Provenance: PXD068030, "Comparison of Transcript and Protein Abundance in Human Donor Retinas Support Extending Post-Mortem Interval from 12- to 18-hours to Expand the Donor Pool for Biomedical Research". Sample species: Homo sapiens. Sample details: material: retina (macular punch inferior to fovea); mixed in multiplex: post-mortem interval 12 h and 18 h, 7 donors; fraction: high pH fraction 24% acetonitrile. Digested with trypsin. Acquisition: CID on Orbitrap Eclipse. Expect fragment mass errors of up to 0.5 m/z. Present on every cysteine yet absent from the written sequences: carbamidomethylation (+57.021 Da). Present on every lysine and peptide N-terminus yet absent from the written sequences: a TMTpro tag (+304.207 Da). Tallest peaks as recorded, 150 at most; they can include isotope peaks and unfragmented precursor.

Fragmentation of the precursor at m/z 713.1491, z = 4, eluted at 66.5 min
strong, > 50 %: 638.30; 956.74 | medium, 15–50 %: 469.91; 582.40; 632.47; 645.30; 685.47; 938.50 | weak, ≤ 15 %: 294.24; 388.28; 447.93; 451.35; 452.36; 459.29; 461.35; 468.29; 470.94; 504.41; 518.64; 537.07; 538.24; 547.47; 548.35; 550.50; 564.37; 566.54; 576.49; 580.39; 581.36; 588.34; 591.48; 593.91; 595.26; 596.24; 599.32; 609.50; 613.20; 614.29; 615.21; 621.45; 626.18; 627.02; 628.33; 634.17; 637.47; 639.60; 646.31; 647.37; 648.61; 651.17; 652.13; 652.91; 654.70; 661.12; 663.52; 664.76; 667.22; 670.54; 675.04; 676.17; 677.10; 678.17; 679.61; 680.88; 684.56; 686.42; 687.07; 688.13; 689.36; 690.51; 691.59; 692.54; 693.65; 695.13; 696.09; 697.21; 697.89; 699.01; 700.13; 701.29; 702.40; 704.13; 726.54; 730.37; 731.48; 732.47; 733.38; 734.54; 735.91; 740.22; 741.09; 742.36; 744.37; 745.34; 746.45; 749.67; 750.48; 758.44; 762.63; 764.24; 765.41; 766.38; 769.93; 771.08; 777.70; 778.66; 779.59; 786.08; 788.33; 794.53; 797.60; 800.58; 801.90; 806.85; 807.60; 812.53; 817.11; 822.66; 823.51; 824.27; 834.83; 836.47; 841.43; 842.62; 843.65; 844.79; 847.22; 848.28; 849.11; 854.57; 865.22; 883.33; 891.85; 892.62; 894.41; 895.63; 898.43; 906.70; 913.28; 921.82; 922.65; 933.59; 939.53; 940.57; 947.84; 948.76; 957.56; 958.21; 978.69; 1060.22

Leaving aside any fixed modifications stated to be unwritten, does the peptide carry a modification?
Modifications to report: none.

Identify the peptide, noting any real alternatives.
EVVVYLDDNQKPPVGEGLNR
Confidence: 99%
Also possible: none in contention

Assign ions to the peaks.
459.29 y4; 645.30 y6; 841.43 y8; 938.50 y9; 469.91 y9^2; 632.47 b3; 731.48 b4; 956.74 b11^2; 740.22 y17^3 or b10^2; 646.31 y6+i; 732.47 b4+i; 939.53 y9+i

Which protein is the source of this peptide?
Nuclear pore complex protein Nup98-Nup96 (NUP98, P52948), residues 798 to 817.

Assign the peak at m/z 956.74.
At m/z 956.74 the ion is b11^2, which denotes the first 11 residues (EVVVYLDDNQK), charge 2+.

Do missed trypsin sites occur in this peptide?
No.

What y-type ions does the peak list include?
y4, y6, y8 and y9.